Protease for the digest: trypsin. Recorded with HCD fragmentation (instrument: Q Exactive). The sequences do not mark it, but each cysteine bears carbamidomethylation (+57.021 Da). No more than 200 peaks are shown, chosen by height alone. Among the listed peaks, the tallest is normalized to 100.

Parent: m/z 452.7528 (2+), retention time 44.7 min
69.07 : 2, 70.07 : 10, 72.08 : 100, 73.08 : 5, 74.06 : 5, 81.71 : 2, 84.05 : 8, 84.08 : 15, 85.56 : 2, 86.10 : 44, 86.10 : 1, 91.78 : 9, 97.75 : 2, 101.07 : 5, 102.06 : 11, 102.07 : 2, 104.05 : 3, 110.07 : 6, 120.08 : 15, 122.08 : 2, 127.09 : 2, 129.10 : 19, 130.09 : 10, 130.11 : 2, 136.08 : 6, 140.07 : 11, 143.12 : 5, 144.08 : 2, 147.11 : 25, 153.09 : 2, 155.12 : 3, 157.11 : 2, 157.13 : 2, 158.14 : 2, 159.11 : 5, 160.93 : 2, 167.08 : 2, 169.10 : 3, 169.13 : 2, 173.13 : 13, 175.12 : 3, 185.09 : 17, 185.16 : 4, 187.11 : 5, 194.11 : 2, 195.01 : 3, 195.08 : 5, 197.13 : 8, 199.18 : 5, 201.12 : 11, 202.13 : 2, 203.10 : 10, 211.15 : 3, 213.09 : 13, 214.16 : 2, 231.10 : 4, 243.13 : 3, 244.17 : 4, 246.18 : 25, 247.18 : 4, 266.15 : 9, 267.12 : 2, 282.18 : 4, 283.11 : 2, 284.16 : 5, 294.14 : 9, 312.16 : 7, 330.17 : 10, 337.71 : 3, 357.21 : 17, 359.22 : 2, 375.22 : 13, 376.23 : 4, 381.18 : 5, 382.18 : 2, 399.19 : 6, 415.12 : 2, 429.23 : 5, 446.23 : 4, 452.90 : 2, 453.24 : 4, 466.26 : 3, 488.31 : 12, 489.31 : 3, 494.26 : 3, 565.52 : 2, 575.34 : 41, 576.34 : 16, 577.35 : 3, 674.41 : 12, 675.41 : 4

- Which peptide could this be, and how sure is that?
  ETVSIEVK - very strong

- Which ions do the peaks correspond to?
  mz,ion
147.11,y1
246.18,y2
375.22,y3
488.31,y4
575.34,y5
674.41,y6
337.71,y6^2
231.10,b2
330.17,b3
129.10,y1-H2O
130.09,y1-NH3
357.21,y3-H2O
213.09,b2-H2O
312.16,b3-H2O
399.19,b4-H2O
102.06,a1
203.10,a2
159.11,internal VS-CO
169.10,internal VS-H2O
173.13,internal TV-CO
187.11,internal VS
201.12,internal TV
243.13,internal IE
72.08,imm(V)
74.06,imm(T)
84.05,imm(E-H2O)
84.08,imm(K-NH3)
86.10,imm(L/I)
73.08,imm(V) isotope
130.11,y1-H2O isotope
202.13,internal TV isotope
247.18,y2 isotope
376.23,y3 isotope
489.31,y4 isotope
576.34,y5 isotope
577.35,y5 2nd isotope
675.41,y6 isotope

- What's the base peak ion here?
  For m/z 72.08, the assignment is imm(V): the immonium ion of valine.